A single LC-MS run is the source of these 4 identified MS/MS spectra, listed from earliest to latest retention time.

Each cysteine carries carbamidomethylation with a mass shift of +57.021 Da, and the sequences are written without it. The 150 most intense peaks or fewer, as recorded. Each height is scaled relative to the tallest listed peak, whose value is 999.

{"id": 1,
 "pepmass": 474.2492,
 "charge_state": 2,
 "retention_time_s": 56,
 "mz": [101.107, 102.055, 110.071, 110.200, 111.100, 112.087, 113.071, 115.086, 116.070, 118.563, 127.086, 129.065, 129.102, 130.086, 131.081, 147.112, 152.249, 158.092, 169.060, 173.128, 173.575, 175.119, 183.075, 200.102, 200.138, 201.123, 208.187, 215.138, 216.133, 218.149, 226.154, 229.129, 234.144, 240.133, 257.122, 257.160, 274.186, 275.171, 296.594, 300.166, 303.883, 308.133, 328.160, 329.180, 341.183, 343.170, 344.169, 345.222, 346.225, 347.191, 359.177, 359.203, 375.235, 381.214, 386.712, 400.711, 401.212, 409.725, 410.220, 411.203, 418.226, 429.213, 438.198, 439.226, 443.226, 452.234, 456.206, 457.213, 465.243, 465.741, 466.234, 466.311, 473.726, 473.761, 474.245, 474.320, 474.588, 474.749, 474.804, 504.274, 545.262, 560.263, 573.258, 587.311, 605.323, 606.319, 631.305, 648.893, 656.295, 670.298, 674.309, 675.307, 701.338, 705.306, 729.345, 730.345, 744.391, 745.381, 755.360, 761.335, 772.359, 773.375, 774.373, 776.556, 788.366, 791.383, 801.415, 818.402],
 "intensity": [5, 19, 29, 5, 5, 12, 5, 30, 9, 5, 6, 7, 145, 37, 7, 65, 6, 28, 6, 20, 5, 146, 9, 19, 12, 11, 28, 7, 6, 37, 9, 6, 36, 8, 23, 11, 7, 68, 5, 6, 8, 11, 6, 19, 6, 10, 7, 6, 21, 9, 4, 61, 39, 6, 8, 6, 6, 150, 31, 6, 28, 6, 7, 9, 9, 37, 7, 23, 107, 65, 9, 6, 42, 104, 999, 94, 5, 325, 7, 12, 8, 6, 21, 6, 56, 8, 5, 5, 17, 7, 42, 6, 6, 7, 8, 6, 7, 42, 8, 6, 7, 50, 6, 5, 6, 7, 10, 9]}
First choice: EGRTETVR - confident
Molecular formula: C37H66N14O15 | Precursor mass error: +0.7 ppm
Matched peaks:
102.055  a1
112.087  immonium R-NH3
158.092  y1-NH3
169.060  b2-H2O
175.119  y1
257.160  y2-NH3
274.186  y2
343.170  b3
375.235  y3
381.214  y6++
401.212  y7-NH3++
409.725  y7++
465.243  prec-H2O++
465.741  prec-H2O++ isotope
474.245  prec++
474.749  prec++ isotope
504.274  y4
545.262  a5
573.258  b5
587.311  y5-H2O
605.323  y5
656.295  b6-H2O
674.309  b6
675.307  b6 isotope
744.391  y6-NH3
745.381  a7
755.360  b7-H2O
773.375  b7
774.373  b7 isotope
801.415  y7-NH3

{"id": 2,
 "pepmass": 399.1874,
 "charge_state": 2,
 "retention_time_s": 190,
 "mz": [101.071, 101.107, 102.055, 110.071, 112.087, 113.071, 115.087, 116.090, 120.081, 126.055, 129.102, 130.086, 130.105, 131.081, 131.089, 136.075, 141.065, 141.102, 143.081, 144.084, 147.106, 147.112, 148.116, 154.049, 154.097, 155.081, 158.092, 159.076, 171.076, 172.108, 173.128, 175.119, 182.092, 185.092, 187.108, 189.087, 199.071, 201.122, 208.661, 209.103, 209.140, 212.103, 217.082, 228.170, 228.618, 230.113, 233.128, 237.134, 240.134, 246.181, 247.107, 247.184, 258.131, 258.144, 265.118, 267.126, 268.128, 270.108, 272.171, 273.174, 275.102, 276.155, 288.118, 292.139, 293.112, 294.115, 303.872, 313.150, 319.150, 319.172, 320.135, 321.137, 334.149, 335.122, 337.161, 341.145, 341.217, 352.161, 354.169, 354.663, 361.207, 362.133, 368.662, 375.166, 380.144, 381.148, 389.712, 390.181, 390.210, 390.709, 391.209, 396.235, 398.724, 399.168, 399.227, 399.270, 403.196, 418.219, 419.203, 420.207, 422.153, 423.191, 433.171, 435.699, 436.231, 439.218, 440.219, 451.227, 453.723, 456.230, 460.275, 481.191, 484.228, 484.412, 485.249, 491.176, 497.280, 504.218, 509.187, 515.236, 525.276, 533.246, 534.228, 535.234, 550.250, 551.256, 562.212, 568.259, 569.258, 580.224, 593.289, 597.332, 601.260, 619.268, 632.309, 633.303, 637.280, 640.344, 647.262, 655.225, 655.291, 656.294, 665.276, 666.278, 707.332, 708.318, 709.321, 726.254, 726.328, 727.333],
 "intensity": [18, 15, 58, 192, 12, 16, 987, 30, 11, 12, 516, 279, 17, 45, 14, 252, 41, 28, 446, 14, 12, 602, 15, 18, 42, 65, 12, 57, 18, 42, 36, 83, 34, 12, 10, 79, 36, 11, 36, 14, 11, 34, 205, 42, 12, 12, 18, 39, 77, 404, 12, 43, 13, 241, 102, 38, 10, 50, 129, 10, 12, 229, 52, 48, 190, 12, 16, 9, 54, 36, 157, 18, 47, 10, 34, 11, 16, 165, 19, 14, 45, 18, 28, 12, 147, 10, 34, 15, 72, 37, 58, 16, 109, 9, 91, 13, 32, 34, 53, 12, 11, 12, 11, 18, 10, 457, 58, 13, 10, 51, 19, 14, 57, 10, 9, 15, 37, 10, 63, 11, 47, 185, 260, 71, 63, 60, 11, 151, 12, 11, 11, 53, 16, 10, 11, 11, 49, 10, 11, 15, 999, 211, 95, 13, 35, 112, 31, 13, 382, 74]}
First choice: AASEYEK - confident
Molecular formula: C34H52N8O14 | Precursor mass error: -0.1 ppm
Matched peaks:
101.107  immonium K
102.055  immonium E
115.087  a2
116.090  a2 isotope
129.102  y1-H2O
130.086  y1-NH3
130.105  y1-H2O isotope
131.081  int(AS-CO)
131.089  y1-NH3 isotope
136.075  immonium Y
141.065  int(AS-H2O)
143.081  b2
144.084  b2 isotope
147.112  y1
148.116  y1 isotope
159.076  int(AS)
189.087  int(SE-CO)
199.071  int(SE-H2O)
212.103  b3-H2O
217.082  int(SE)
230.113  b3
258.144  y2-H2O
265.118  int(EY-CO)
270.108  int(ASE-H2O)
275.102  int(EY-H2O)
276.155  y2
288.118  int(ASE)
293.112  int(EY)
294.115  int(EY) isotope
341.145  b4-H2O
354.663  y6-H2O++
362.133  int(SEY-H2O)
380.144  int(SEY)
381.148  int(SEY) isotope
390.181  prec-H2O++
422.153  int(EYE)
439.218  y3
440.219  y3 isotope
509.187  int(SEYE)
550.250  y4-H2O
568.259  y4
569.258  y4 isotope
637.280  y5-H2O
655.291  y5
656.294  y5 isotope
708.318  y6-H2O
709.321  y6-H2O isotope
726.328  y6
727.333  y6 isotope
Likely interfering peptide: QAHVDVK (2+, m/z 398.72): y2 246.181, b3 337.161, y3 361.207, b4 436.231, y4 460.275, b5 551.256, y5 597.332

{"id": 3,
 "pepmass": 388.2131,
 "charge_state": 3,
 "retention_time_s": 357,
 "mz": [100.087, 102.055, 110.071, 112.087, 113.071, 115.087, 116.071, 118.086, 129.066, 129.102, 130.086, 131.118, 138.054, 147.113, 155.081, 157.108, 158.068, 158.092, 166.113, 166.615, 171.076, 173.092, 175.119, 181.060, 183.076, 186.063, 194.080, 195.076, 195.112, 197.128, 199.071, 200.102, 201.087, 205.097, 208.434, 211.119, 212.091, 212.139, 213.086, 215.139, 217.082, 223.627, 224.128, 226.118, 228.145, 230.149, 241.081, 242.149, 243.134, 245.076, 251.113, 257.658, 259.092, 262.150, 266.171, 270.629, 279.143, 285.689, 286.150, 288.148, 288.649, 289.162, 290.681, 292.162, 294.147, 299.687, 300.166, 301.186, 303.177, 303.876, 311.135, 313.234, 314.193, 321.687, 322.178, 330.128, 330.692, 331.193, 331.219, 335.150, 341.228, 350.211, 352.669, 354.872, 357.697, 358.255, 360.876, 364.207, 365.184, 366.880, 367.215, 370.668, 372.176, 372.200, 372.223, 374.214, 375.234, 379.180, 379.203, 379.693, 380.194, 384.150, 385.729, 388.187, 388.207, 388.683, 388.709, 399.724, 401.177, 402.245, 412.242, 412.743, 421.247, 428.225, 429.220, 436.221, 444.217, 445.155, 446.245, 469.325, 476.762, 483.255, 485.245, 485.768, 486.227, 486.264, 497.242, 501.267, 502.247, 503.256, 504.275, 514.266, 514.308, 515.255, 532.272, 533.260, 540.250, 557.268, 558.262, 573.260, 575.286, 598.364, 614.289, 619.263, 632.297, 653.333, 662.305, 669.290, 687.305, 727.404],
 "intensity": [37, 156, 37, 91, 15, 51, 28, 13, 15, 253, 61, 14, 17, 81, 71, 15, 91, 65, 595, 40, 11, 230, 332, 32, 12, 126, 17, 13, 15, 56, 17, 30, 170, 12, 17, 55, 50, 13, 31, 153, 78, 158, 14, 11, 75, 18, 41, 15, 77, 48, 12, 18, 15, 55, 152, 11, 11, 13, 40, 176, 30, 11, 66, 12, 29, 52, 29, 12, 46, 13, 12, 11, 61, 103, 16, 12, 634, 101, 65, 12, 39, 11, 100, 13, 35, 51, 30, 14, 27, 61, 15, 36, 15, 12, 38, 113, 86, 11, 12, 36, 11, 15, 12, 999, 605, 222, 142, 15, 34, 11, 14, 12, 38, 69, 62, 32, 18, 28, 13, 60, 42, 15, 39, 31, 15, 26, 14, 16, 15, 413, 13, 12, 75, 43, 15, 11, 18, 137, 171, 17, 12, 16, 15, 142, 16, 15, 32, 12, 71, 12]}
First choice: ARLKEEAAM[Oxidation]K - fairly confident
Molecular formula: C48H87N15O16S | Precursor mass error: -0.1 ppm
Matched peaks:
102.055  immonium E
112.087  immonium R-NH3
129.102  y1-H2O
130.086  y1-NH3
147.113  y1
211.119  b2-NH3
228.145  b2
230.149  y2-CH4SO
290.681  b5-H2O++
294.147  y2
299.687  b5++
301.186  y3-CH4SO
313.234  a3
341.228  b3
364.207  b6++
365.184  y3
366.880  prec-CH4SO+++
367.215  prec-CH4SO+++ isotope
372.223  y4-CH4SO
399.724  b7++
436.221  y4
469.325  b4
501.267  y5-CH4SO
598.364  b5
727.404  b6

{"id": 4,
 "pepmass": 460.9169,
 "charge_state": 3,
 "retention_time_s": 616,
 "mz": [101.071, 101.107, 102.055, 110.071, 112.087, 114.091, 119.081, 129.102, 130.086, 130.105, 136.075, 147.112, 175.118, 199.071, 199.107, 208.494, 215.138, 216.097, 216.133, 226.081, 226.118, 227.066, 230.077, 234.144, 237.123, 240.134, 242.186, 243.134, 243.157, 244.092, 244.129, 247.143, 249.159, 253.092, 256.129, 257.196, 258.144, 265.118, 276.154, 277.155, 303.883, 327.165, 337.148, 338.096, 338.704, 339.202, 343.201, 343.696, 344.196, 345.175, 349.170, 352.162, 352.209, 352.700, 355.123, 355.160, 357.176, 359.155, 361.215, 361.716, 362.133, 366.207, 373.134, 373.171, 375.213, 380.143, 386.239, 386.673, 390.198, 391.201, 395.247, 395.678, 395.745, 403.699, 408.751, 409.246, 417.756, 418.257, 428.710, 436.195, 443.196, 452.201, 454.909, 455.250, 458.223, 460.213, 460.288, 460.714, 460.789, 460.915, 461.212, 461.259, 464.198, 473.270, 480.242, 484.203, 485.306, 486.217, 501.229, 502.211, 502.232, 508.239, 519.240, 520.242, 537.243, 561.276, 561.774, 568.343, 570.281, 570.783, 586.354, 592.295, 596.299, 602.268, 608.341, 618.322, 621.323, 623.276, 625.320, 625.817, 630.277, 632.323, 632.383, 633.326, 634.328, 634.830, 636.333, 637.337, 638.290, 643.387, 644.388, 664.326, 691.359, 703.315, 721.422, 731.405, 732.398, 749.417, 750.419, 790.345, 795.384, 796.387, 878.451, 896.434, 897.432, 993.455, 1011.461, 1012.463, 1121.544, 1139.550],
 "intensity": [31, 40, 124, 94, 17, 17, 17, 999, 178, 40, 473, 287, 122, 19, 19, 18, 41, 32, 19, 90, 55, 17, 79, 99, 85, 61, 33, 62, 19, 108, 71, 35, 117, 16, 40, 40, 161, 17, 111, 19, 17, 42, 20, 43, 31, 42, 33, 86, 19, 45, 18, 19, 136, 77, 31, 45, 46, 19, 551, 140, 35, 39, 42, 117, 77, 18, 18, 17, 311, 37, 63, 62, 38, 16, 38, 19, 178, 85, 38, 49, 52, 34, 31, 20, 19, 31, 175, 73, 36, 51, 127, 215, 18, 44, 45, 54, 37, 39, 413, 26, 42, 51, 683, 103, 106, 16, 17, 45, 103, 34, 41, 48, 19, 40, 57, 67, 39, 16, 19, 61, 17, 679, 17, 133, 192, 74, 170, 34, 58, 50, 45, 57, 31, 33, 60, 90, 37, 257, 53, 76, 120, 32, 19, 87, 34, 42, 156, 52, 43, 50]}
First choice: LKKDTYIENEK - confident
Molecular formula: C61H101N15O21 | Precursor mass error: -0.6 ppm
Matched peaks:
101.107  immonium K
102.055  immonium E
129.102  y1-H2O
130.086  y1-NH3
130.105  y1-H2O isotope
136.075  immonium Y
147.112  y1
215.138  int(IE-CO)
216.097  int(EN-CO)
216.133  int(KD-CO)
226.081  int(EN-H2O)
237.123  int(TY-CO)
242.186  b2
243.134  int(IE)
243.157  b4++
244.092  int(EN)
244.129  int(KD)
249.159  int(YI-CO)
257.196  int(KK)
258.144  y2-H2O
265.118  int(TY)
276.154  y2
277.155  int(YI)
327.165  int(KDT-H2O)
345.175  int(KDT)
355.123  int(ENE-H2O)
357.176  int(IEN)
362.133  int(DTY-H2O)
366.207  b6-H2O++
373.134  int(ENE)
373.171  y3-NH3
375.213  b6++
380.143  int(DTY)
390.198  y3
391.201  y3 isotope
454.909  prec-H2O+++
460.915  prec+++
473.270  int(KKDT)
485.306  b4
486.217  int(IENE)
501.229  y4-H2O
502.211  y4-NH3
502.232  y4-H2O isotope
508.239  int(KDTY)
519.240  y4
520.242  int(YIEN)
561.276  y9-H2O++
561.774  y9-H2O++ isotope
568.343  b5-H2O
570.281  y9++
570.783  y9++ isotope
586.354  b5
625.320  y10-H2O++
625.817  y10-NH3++
632.323  y5
633.326  y5 isotope
634.328  y10++
634.830  y10++ isotope
721.422  a6
731.405  b6-H2O
732.398  b6-NH3
749.417  b6
750.419  b6 isotope
795.384  y6
796.387  y6 isotope
896.434  y7
897.432  y7 isotope
993.455  y8-H2O
1011.461  y8
1012.463  y8 isotope
1121.544  y9-H2O
1139.550  y9

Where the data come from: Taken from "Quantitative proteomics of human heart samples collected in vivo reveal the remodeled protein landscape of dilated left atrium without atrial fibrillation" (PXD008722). The material is from Homo sapiens. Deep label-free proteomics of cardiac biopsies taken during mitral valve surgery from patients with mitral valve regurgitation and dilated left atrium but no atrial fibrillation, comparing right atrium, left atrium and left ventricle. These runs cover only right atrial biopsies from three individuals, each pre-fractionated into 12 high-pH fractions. The sample: material: right atrium biopsy; clinical group: mitral valve regurgitation; fraction: 2. Protein cleavage by trypsin. MS instrument: Q Exactive | fragmentation: HCD.